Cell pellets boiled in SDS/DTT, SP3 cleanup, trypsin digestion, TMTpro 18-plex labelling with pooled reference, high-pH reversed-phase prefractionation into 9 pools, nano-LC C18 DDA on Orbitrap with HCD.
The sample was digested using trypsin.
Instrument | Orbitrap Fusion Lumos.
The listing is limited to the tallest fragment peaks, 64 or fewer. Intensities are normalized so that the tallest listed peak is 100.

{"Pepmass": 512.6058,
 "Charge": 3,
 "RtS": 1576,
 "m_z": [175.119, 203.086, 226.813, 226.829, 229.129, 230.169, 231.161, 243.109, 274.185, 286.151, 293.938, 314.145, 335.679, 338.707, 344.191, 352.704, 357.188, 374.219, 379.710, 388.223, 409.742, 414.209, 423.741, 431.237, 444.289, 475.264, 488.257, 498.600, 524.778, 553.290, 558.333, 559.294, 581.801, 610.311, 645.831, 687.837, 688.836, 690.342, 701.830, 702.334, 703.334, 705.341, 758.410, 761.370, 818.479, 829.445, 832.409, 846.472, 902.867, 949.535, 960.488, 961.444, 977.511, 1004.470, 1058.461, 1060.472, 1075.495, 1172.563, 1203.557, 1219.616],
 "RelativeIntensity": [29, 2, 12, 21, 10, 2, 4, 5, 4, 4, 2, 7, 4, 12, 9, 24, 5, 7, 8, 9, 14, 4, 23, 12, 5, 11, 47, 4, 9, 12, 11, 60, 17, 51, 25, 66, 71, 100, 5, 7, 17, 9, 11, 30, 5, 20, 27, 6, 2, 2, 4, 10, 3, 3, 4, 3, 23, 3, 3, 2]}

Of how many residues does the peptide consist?
A total of 13 residues.

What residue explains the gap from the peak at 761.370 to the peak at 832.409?
The residue matching the gap of 71.039 is alanine (A), residue mass 71.037.

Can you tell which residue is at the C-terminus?
It is arginine (R).

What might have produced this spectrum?
[TMTpro]-RNEAAMAGGGAAR (99%)

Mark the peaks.
y1 at 175.119; y5 at 431.237; y6 at 488.257; y7 at 559.294; y9 at 761.370; y10 at 832.409; y11 at 961.444; y12 at 1075.495; b1++ at 231.161; b3++ at 352.704; b4++ at 388.223; b5 at 846.472; b5++ at 423.741; b6 at 977.511; b7++ at 524.778; b8++ at 553.290; b9++ at 581.801; b10 at 1219.616; b10++ at 610.311; b11++ at 645.831; y2-NH3 at 229.129; y4-NH3 at 357.188; y5-NH3 at 414.209; y12-NH3 at 1058.461; b2-NH3 at 558.333; b3-NH3++ at 344.191; b4-NH3 at 758.410; b4-NH3++ at 379.710; b5-NH3 at 829.445; b6-NH3 at 960.488; a5 at 818.479; int AM at 203.086; int AGGG at 243.109